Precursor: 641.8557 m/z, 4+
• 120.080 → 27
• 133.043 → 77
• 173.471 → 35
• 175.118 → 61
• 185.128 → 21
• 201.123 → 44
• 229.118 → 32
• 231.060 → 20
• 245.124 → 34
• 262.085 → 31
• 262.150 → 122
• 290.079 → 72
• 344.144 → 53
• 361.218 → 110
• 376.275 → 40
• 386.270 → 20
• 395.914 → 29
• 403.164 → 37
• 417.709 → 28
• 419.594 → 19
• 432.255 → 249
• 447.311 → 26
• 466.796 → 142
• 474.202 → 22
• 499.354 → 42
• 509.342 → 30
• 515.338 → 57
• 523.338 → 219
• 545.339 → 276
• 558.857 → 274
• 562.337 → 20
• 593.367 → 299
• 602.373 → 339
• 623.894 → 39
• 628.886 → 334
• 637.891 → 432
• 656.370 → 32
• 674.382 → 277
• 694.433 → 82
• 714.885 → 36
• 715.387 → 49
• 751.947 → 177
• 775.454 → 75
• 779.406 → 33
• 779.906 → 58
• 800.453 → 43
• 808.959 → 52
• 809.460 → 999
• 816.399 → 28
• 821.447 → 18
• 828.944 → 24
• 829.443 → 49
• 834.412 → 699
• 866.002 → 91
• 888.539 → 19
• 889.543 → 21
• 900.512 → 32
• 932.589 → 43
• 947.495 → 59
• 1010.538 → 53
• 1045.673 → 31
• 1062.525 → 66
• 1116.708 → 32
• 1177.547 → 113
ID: [+229.1629]-RLPPPAALASAIDDIC[+57.0215]ELAVSR - very high
Molecular formula: C109[13C]4H191N30[15N]O34S
Calculated mass: 2563.3995 Da
Error: -2.3 ppm
Bond coverage: 17 of 21
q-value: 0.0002
From protein: Proline dehydrogenase (CTHT_0074640, G0SI62)
Position in protein: 129-150
Neutral mass: 2563.394 Da
Residues whose order the peaks leave open: P3-A7
Annotation: 133.043 is imm(C(cam)), 175.118 is y1, 185.128 is internal AL, 201.123 is internal ID-CO, 229.118 is internal ID, 231.060 is internal DD, 245.124 is y2-NH3, 262.085 is internal C[+57.0215]E-CO, 262.150 is y2, 290.079 is internal C[+57.0215]E, 344.144 is internal IDD, 361.218 is y3, 386.270 is b1, 403.164 is internal IC[+57.0215]E, 417.709 is y7++, 432.255 is y4, 466.796 is b7++, 474.202 is internal C[+57.0215]ELA, 499.354 is b2, 523.338 is b8++, 545.339 is y5, 558.857 is b9++, 593.367 is b10-H2O++, 602.373 is b10++, 628.886 is b11-H2O++, 637.891 is b11++, 656.370 is y6-H2O, 674.382 is y6, 694.433 is b12++, 751.947 is b13++, 800.453 is b14-H2O++, 809.460 is b14++, 816.399 is y7-H2O, 834.412 is y7, 866.002 is b15++, 932.589 is b7, 947.495 is y8, 1010.538 is b17++, 1045.673 is b8, 1062.525 is y9, 1116.708 is b9, 1177.547 is y10

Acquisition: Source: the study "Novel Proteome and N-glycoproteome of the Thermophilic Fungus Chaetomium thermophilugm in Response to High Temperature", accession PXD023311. The origin of the sample is Thermochaetoides thermophila. Sample conditions: strain: CGMCC 3.17990; material: mycelium; medium: CCM medium; time: 3 days growth; temperature: 30, 50 and 55 °C mixed in one TMT set; fraction: 14. Protein cleavage by trypsin. Instrument: Q Exactive Plus (fragmentation by HCD).